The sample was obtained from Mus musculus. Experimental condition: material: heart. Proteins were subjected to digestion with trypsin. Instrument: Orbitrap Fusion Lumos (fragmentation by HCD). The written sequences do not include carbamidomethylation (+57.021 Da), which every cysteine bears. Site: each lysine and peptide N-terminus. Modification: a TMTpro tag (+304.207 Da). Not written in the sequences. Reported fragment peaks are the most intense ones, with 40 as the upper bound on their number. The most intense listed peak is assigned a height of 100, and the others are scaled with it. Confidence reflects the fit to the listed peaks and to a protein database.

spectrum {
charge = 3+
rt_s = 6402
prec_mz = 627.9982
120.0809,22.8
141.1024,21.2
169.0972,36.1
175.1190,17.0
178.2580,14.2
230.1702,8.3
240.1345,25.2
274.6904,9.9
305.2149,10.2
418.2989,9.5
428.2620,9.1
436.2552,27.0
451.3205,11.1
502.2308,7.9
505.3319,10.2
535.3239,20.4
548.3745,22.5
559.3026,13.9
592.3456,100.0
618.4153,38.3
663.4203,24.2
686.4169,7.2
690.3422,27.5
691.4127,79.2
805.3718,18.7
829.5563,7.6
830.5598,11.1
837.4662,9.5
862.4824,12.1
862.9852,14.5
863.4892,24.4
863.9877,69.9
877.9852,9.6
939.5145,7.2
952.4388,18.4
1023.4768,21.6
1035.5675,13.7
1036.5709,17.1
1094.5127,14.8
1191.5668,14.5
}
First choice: MVGVPAAFDMMLT(-18.01)GR (highly likely, 85%); something else (less likely, 15%)
PTMs: dehydration on T13; Formula: C77[13C]7H137N19[15N]2O21S3; Calculated mass: 1880.9636 Da; Precursor mass error: +4.9 ppm; Explained intensity: 62%; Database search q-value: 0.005; From protein: Trifunctional enzyme subunit alpha, mitochondrial (Hadha, Q8BMS1); Protein positions: 191-205
Annotation:
  592.3456 b3
  691.4127 b4
  169.0972 internal-PA
  690.3422 y6
  436.2552 b1
  240.1345 internal-PAA
  663.4203 a4
  120.0809 imm. F
  1023.4768 y9
  141.1024 internal-PA-CO
  535.3239 b2
  805.3718 y7
  952.4388 y8
  175.1190 y1
  1094.5127 y10
  1191.5668 y11
  559.3026 y5
  305.2149 cleaved tag
  428.2620 y4
  502.2308 internal-PAAFD